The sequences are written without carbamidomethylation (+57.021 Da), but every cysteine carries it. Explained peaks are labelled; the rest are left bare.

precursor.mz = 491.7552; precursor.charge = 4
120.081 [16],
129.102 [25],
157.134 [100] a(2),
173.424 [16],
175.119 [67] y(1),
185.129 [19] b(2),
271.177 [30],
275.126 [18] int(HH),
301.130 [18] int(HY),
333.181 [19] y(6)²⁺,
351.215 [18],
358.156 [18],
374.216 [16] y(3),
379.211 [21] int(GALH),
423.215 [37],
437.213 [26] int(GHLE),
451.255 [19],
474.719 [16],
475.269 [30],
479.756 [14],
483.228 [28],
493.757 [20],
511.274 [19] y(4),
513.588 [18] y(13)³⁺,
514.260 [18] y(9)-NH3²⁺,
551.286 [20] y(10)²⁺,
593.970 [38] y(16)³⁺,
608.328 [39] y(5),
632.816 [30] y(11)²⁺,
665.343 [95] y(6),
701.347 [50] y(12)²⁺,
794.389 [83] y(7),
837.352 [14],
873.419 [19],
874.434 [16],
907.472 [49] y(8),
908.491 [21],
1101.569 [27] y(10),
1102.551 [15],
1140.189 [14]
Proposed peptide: ALGALHHYGHLEGPHQAR
Est. probability: 99%
Elemental formula: C87H130N30O23
Monoisotopic mass: 1962.9925 Da
Precursor error: -0.4 ppm
Explained intensity: 67%
Bond coverage: 12 of 17
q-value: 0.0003
Protein match: Mannosyl-oligosaccharide glucosidase (MOGS, Q13724)
Taxon: Homo sapiens
Termini: one end was not made by the enzyme

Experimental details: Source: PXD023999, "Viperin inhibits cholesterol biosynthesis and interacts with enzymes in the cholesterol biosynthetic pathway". The sample was taken from Homo sapiens. The sample: strain: HEK293T; material: cells; genotype: 3x-FLAG-viperin overexpression; treatment: anti-FLAG pull-down; extract: anti-FLAG immunoprecipitation. Digested with trypsin. Measured on Orbitrap Fusion (HCD).